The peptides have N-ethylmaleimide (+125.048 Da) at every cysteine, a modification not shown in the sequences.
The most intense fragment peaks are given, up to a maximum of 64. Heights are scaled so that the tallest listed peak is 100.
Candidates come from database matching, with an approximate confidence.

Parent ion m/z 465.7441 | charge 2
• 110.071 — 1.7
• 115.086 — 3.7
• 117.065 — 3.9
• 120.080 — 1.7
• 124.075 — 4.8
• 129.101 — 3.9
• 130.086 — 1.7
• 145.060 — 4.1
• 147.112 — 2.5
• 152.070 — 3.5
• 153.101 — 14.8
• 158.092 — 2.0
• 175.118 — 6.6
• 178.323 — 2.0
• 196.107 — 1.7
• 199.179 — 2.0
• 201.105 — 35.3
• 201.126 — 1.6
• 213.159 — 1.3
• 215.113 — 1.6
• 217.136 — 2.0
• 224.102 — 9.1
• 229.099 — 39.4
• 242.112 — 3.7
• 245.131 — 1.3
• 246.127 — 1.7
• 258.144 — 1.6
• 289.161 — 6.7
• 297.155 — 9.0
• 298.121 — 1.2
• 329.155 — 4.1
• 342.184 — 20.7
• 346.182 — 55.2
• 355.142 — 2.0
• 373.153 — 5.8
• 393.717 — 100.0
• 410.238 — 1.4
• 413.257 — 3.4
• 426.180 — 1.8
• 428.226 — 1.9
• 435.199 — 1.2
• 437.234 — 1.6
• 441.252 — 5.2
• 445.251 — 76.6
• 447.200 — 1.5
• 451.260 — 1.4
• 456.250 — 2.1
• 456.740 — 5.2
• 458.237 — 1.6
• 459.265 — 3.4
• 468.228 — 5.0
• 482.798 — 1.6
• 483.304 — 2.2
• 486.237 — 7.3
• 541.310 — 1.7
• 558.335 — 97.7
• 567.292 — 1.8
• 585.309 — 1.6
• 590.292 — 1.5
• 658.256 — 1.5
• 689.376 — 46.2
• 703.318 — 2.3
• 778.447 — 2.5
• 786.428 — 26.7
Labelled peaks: 175.118 (y1+), 289.161 (y3+), 346.182 (y4+), 445.251 (y5+), 558.335 (y6+), 689.376 (y7+), 786.428 (y8+), 393.717 (y8++), 437.234 (y9++), 145.060 (b2+), 242.112 (b3+), 373.153 (b4+), 486.237 (b5+), 585.309 (b6+), 158.092 (y1-NH3+), 215.113 (y2-NH3+), 329.155 (y4-NH3+), 428.226 (y5-NH3+), 541.310 (y6-NH3+), 224.102 (b3-H2O+), 355.142 (b4-H2O+), 468.228 (b5-H2O+), 567.292 (b6-H2O+), 117.065 (a2+), 456.740 (precursor-H2O++), 201.105 (internal-PM-CO), 213.159 (internal-LV), 217.136 (internal-ML-CO), 229.099 (internal-PM), 245.131 (internal-ML), 342.184 (internal-PML), 441.252 (internal-PMLV)
Peptide call: GSPMLVGGGR [0.99]
Chemical formula: C38H67N13O12S; Mass error: -1.8 ppm; Explained intensity: 87%; Backbone bonds with an ion: 8 of 9; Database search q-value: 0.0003; Order taken from the database: none

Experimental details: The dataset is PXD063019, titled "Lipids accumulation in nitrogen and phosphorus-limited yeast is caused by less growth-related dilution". Species in the dataset: Yarrowia lipolytica and Rhodotorula toruloides. Sample conditions: strain: IFO0880; material: cells; method: label-free data-dependent acquisition, Orbitrap Fusion Lumos. Protein digestion was performed with trypsin. Fragmentation by HCD.